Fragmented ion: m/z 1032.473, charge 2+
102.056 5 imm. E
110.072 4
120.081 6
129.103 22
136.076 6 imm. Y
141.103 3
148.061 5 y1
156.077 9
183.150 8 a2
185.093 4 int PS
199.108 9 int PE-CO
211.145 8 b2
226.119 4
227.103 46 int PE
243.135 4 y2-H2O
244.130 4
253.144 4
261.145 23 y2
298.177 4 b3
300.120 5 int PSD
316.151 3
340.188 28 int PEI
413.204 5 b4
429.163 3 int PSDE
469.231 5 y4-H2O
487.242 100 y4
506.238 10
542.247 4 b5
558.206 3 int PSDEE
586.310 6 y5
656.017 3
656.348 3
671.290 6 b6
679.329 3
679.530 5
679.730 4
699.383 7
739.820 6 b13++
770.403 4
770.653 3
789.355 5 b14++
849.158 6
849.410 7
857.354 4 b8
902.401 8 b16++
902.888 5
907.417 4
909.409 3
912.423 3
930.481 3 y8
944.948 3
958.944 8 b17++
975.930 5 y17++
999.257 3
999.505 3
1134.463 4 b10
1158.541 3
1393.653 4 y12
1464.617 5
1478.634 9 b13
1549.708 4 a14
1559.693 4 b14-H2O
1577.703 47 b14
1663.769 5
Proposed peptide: LPSDEEGENYSKEVPEIE 99%
Molecular formula: C88H134N20O37 | Taxon: Mus musculus | Residues the ladder does not order: G7-E8, N9-Y10, S11-E13, P15-E16

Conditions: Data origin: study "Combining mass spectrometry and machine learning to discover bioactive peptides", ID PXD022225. The sample was prepared from Mus musculus. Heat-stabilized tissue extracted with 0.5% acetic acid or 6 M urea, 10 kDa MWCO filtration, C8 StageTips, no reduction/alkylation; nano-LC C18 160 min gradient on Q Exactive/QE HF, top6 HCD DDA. Experimental condition: material: brain; strain: C57BL/KS; genotype: Lepr db/+; health: lean control; time: age 15 weeks. No digest: the peptides were measured without adding a protease. Which fragmentation method? HCD.